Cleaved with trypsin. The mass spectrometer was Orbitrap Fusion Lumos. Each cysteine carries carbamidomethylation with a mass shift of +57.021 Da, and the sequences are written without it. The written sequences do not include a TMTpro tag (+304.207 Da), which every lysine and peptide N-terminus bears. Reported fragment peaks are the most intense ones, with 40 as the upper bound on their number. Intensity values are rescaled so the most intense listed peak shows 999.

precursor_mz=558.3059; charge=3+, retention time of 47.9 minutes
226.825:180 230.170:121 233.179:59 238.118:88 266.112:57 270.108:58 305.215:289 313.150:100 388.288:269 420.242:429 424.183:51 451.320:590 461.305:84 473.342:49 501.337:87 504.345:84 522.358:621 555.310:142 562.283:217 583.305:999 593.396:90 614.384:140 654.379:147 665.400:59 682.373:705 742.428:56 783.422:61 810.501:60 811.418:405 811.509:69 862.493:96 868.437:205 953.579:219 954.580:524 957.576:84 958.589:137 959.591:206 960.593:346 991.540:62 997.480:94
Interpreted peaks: 451.320 = y(1), 522.358 = y(2), 593.396 = y(3), 862.493 = y(6), 991.540 = y(7), 420.242 = b(1), 583.305 = b(2), 682.373 = b(3), 811.418 = b(4), 868.437 = b(5), 997.480 = b(6), 504.345 = y(2)-18, 555.310 = a(2), 654.379 = a(3), 783.422 = a(4), 270.108 = int GET(-18.01), 305.215 = whole tag
Suggested sequence: DYVEGET(-18.01)AAK - 0.85
Modified residues: dehydration on T7
Calculated monoisotopic mass: 1671.8965 Da
Error: -0.4 ppm
Bond coverage: 9 of 9
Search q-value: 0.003
Precursor neutral mass: 1671.896 Da